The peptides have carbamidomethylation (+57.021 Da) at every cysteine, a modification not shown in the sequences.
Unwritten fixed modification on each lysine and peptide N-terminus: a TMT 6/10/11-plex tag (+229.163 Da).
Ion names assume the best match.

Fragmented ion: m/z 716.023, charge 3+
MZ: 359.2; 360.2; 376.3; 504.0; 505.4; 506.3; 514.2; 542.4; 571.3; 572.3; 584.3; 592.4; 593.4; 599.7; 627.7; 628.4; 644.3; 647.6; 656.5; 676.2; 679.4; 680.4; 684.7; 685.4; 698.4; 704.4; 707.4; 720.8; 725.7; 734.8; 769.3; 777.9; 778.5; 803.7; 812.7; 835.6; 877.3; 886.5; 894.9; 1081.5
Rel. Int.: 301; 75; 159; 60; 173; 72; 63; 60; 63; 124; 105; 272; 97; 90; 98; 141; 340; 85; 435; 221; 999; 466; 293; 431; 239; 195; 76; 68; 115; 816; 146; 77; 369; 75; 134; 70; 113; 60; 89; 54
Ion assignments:
b_1 359.2
b_1 M+1 360.2
y_1 376.3
y_9++ 504.0
y_2 505.4
y_2 M+1 506.3
y_3 592.4
y_3 M+1 593.4
b_15++ 599.7
b_16++ 627.7
b_17-H2O++ 647.6
b_17++ 656.5
y_4 679.4
y_4 M+1 680.4
b_18++ 684.7
b_19++ 734.8
b_20++ 777.9
y_5 778.5
y_6 835.6
Top hit: EPGGGGGGGGGGGGGGGGVSSEK [good, 90%]
Explained intensity: 63% | Backbone bonds with an ion: 10 of 22 | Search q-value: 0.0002 | Neutral mass: 2145.047 Da

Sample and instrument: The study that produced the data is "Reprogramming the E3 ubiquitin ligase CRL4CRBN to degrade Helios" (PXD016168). Organism: Homo sapiens. Recorded for this sample: run type: fraction series; strain: Jurkat; material: cells; health: T-cell acute lymphoblastic leukemia cell line; time: 4 hours; tmt channels: vehicle (DMSO) x3, ALV1 1 µM, ALV2 1 µM; fraction: 16. Protease: trypsin. Precursors were fragmented using CID; instrument: Orbitrap Fusion Lumos. The fragment scans are low resolution (about ±0.5 m/z).